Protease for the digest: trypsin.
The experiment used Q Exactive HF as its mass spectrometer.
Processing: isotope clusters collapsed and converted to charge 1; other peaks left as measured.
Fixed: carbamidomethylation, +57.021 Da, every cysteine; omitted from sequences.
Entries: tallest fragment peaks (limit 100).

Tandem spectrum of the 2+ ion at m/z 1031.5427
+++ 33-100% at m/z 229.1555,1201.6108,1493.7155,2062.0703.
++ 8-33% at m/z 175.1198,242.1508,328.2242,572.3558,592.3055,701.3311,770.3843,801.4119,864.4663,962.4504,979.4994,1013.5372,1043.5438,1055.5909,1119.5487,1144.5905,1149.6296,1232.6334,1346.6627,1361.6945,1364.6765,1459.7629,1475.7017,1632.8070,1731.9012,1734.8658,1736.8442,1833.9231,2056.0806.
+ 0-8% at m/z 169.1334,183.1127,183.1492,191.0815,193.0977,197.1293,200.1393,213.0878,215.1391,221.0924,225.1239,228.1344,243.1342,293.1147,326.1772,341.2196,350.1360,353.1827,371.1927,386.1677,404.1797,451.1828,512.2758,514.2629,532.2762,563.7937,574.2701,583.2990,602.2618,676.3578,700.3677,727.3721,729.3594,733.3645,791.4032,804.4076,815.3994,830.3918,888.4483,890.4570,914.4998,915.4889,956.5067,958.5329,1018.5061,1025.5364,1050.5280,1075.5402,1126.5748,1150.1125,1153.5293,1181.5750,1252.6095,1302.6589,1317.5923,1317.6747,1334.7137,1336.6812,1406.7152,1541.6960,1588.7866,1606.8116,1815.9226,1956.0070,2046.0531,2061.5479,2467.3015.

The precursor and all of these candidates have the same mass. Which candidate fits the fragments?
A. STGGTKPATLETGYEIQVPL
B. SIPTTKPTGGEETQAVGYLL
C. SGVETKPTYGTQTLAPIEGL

STGGTKPATLETGYEIQVPL, candidate A. Matches among the b and y ions: 15 for A, 1 for B and 0 for C.

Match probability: 99%
Matched peaks:
int. VP-28: 169.13
int. GY-28: 193.10
int. VP: 197.13
int. QV-28: 200.14
int. TL: 215.14
int. GY: 221.09
int. LE-18: 225.12
int. QV: 228.13
y2: 229.16
int. IQ: 242.15
int. LE: 243.13
int. YE: 293.11
y3: 328.22
int. IQV: 341.22
int. GYE: 350.14
int. EIQ-18: 353.18
int. EIQ: 371.19
b5-18: 386.17
b5: 404.18
int. ETGY: 451.18
int. PATLE: 512.28
b6-18: 514.26
b6: 532.28
b12-18^2+: 563.79
b13-18^2+: 592.31
b8: 700.37
b9: 801.41
b10: 914.50
b11-18: 1025.54
b11: 1043.54
b12-18: 1126.57
b12: 1144.59
b13: 1201.61
a14: 1336.68
b14-18: 1346.66
b14: 1364.68
b15-18: 1475.70
b15: 1493.72
b16-18: 1588.79
b16: 1606.81
b17: 1734.87
b18-18: 1815.92
b18: 1833.92
precursor: 2062.07